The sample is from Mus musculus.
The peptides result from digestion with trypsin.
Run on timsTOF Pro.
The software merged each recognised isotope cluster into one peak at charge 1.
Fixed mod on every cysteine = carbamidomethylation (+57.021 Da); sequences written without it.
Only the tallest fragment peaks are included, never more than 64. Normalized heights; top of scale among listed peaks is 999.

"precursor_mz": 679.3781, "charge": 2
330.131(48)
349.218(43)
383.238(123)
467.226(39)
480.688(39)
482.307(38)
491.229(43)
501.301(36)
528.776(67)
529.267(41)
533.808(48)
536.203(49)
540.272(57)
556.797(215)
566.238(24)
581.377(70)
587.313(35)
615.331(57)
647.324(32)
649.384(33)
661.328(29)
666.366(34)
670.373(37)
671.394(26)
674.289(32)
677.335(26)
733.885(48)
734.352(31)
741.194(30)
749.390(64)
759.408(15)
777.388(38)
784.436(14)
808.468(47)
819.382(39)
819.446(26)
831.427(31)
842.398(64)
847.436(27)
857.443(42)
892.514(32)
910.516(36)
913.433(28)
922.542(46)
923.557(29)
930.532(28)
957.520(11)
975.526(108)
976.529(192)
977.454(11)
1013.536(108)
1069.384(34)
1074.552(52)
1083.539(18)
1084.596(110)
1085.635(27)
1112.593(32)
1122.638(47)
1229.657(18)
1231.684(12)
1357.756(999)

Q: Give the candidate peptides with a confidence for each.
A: KGSYNNIVVHVK
How sure: confident

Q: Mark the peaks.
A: 383.238: y3, 482.307: y4, 556.797: b10++, 581.377: y5, 615.331: y11++, 670.373: parent-H2O++, 749.390: a7, 777.388: b7, 922.542: y8, 957.520: b9-H2O, 975.526: b9, 1112.593: b10, 1229.657: y11, 1357.756: parent

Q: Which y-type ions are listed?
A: y3, y4, y5, y8 and y11.

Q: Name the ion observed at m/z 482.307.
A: The ion at m/z 482.307 is y4, corresponding to the last 4 residues (VHVK), charge 1+.

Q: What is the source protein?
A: Laminin subunit alpha-2 (Lama2, Q60675), residues 2160 to 2171.